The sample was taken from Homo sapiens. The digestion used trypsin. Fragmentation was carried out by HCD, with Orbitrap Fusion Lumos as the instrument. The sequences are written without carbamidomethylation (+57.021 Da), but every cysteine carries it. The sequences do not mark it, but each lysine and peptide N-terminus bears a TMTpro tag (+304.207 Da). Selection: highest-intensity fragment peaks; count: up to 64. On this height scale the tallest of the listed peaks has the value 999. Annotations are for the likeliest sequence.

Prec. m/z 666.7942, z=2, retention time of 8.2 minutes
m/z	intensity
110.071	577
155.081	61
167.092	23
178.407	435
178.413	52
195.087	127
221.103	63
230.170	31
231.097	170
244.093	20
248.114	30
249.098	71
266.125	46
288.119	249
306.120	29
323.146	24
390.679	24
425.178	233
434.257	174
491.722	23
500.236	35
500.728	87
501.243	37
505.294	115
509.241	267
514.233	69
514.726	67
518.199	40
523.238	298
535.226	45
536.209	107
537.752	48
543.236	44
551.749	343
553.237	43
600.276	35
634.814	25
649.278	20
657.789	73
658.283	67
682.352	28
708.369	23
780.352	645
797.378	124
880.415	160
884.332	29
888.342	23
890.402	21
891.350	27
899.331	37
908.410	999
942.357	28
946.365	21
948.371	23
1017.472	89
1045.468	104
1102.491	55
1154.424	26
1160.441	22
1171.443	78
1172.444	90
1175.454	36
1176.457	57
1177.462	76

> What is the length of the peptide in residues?
Peptide length = 9 residues.

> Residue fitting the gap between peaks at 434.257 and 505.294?
Subtraction gives 71.037, which matches the residue mass of alanine (A) (71.037).

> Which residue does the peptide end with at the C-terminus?
Aspartate, D.

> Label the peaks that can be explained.
imm. H: 110.071
int. GP: 155.081
int. HG-CO: 167.092
int. HG: 195.087
y2: 231.097
int. DQ: 244.093
int. QH: 266.125
y3: 288.119
int. QHG: 323.146
y4: 425.178
b1: 434.257
b2: 505.294
b6-H2O 2+: 514.233
b6-NH3 2+: 514.726
b6 2+: 523.238
y5-H2O: 535.226
y5-NH3: 536.209
b7-NH3 2+: 543.236
b7 2+: 551.749
y5: 553.237
b8 2+: 600.276
parent-H2O 2+: 657.789
parent-NH3 2+: 658.283
b4: 780.352
a5: 880.415
b5-H2O: 890.402
y8: 899.331
b5: 908.410
a6: 1017.472
b6: 1045.468
b7: 1102.491

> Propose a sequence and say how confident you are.
EACDQHGPD (very strong)

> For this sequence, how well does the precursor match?
The calculated m/z is 666.7941, so the error is +0.1 ppm.

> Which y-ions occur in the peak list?
y2, y3, y4, y5 and y8.